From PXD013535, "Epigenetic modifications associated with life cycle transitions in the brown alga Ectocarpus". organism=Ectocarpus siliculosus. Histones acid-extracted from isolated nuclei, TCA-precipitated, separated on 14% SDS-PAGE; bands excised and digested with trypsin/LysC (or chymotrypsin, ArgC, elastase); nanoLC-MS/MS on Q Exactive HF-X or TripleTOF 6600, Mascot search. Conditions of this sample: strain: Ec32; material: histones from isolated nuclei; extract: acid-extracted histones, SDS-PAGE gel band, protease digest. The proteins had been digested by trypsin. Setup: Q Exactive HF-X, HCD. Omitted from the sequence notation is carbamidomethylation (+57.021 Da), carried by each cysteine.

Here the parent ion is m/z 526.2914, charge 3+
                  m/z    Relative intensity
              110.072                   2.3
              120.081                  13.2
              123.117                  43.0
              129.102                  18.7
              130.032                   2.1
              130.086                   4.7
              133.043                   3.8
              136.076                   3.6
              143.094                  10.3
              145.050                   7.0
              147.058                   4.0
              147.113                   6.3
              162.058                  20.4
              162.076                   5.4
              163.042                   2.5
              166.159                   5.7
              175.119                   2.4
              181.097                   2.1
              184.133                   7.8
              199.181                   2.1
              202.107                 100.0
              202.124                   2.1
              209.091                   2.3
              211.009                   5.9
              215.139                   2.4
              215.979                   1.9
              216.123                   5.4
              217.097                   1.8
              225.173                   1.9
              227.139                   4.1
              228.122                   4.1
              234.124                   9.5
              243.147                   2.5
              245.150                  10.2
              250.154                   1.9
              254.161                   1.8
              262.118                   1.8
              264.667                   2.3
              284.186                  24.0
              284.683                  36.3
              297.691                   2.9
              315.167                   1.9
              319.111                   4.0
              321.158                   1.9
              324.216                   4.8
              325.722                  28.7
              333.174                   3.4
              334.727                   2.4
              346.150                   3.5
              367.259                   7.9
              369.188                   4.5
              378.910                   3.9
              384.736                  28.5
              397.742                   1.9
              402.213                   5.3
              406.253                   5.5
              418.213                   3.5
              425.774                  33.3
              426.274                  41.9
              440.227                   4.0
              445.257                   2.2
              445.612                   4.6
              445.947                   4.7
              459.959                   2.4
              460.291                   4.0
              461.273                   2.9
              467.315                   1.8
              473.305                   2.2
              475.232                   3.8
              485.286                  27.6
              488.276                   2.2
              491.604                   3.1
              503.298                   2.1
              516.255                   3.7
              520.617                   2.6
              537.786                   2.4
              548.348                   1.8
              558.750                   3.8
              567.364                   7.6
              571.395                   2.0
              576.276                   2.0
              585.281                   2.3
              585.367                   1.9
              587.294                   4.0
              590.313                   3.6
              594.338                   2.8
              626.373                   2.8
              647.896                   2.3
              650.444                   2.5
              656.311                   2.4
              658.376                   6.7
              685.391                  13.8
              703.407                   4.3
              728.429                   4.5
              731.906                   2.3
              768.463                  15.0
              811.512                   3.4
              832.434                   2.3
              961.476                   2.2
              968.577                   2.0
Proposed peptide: NFKLLEELEKGEK
How sure: secure
Alternative assignments: none close
Mass error: +1.0 ppm
Intensity explained: 19%
Bond coverage: 11 of 12
Organism: Ectocarpus siliculosus
Residues the ladder does not order: G11-E12
Assigned peaks: 147.113 is y1 | 333.174 is y3 | 461.273 is y4 | 590.313 is y5 | 703.407 is y6 | 832.434 is y7 | 961.476 is y8 | 537.786 is y9++ | 594.338 is y10++ | 658.376 is y11++ | 731.906 is y12++ | 488.276 is y12+++ | 262.118 is b2 | 503.298 is b4 | 129.102 is y1-H2O | 130.086 is y1-NH3 | 315.167 is y3-H2O | 685.391 is y6-H2O | 485.286 is b4-H2O | 243.147 is b4-H2O++ | 234.124 is a2 | 520.617 is prec-NH3+++ | 120.081 is Imm-F